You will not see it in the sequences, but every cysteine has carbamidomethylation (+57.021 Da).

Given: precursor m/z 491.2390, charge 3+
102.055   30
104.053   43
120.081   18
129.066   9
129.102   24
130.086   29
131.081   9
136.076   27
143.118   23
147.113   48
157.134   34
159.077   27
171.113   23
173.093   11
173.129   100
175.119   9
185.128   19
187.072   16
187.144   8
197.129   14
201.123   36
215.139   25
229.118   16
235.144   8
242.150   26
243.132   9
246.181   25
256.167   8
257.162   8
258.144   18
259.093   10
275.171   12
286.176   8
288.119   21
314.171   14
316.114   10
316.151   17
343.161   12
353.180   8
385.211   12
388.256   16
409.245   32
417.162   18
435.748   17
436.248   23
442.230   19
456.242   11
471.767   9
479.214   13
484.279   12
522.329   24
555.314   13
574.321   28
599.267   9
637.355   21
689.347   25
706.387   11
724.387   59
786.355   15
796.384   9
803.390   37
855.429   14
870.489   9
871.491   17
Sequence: SITGEEMSDIYVK (confidence 0.99)
Modified residues: none
Formula: C63H102N14O24S
Calculated mass: 1470.6912 Da
Precursor error: +2.7 ppm
Cleavages seen: 8 of 12
Observed mass: 1470.695 Da
Residues the ladder does not order: S1-I2, T3-E6
Assignments:
immonium E 102.06
immonium M 104.05
y1-H2O+ 129.10
y1-NH3+ 130.09
immonium Y 136.08
y1+ 147.11
a2+ 173.13
b2+ 201.12
y2+ 246.18
int TGE 288.12
int GEE 316.11
int SDI 316.15
y3+ 409.25
int TGEE 417.16
int SDIY 479.21
y4+ 522.33
b6-H2O+ 599.27
y5+ 637.36
y6+ 724.39
y7+ 855.43
Likely also present: VAAIEALNDGELQK, 3+, precursor 490.93. Ions: b2+ 171.11, b3+ 242.15, y2+ 275.17, y3+ 388.26, b5+ 484.28, b6+ 555.31, y5+ 574.32, y6+ 689.35, y7+ 803.39

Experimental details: This sample is of Homo sapiens origin. Sample conditions: material: cell line; strain: OVISE. The sample was digested using trypsin. Fragmented by HCD.